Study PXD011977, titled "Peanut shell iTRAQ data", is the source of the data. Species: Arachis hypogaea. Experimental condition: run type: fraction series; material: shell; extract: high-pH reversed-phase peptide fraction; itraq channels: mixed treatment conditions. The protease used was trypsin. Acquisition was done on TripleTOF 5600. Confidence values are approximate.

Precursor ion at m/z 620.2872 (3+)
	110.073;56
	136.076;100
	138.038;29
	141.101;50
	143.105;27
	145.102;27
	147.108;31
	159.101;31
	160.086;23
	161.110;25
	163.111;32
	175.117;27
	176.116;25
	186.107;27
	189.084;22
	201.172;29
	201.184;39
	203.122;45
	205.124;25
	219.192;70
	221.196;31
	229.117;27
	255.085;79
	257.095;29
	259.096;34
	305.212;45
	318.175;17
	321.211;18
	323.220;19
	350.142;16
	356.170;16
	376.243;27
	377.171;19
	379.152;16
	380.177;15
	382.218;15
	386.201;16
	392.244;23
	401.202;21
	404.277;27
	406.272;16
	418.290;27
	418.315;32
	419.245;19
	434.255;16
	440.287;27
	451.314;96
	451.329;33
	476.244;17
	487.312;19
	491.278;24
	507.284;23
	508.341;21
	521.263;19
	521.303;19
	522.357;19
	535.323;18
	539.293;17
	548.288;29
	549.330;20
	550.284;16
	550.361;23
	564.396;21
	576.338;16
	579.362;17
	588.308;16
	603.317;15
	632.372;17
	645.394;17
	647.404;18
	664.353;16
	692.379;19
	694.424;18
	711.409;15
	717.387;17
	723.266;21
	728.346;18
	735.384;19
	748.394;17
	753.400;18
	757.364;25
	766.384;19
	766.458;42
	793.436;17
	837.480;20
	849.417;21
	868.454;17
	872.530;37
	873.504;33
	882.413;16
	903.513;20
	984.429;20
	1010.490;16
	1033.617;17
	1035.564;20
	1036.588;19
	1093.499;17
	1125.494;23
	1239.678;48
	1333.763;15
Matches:
#1 [iTRAQ8plex]-SEVNDEDFAELMR | probable
Modifications: an iTRAQ 8-plex tag on the N-terminus | Matched intensity: 9% | Bond coverage: 7 of 12 | Order not fixed by the main ion series: E2-N4, E6-D7, F8-A9, L11-M12
Peak labels: 175.117 y1, 305.212 cleaved tag, 392.244 b1, 419.245 y3, 548.288 y4, 748.394 y6-H2O, 766.384 y6, 849.417 b5, 1093.499 b7, 1125.494 y9